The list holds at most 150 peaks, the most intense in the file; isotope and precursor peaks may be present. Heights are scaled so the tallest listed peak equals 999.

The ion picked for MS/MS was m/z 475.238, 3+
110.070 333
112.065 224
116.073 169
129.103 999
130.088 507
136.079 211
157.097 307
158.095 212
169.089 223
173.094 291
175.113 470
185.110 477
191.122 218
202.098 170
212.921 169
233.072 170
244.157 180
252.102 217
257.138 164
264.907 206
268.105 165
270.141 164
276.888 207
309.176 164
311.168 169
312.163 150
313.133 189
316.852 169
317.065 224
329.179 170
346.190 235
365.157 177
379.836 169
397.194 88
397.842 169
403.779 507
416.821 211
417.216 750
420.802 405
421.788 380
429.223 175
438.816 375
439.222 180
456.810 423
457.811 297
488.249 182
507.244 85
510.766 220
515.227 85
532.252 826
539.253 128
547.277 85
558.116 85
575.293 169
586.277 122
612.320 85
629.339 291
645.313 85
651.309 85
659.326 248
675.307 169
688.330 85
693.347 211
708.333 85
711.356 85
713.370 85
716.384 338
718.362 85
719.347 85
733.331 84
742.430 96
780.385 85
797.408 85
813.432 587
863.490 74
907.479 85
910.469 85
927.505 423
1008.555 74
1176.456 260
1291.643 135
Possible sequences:
* ATM(ox)YKPAIDANGR: high, 99%
Modified residues: oxidation on M3
Elemental formula: C60H98N18O20S
Intensity explained: 20%
Organism: Corynebacterium glutamicum
Measured neutral mass: 1422.692 Da
Assigned peaks:
136.079: Y immonium
158.095: y1-17
173.094: b2
346.190: y3
417.216: y4
515.227: y5-17
532.252: y5
708.333: b6
716.384: y7
813.432: y8

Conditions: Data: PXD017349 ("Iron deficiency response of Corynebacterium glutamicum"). The sample material stems from Corynebacterium glutamicum ATCC 13032. Cells disrupted by bead beating; soluble proteins digested in solution with trypsin; ultrafiltered through a 10 kDa filter; nanoLC-MS/MS shotgun (DDA) and SWATH-MS on a TripleTOF 6600. The sample: strain: ATCC 13032; genotype: wild type; material: cells; medium: glucose minimal medium; time: late exponential phase; treatment: regular iron; dose: 36 µM iron. Protease: trypsin. Source instrument: TripleTOF 6600.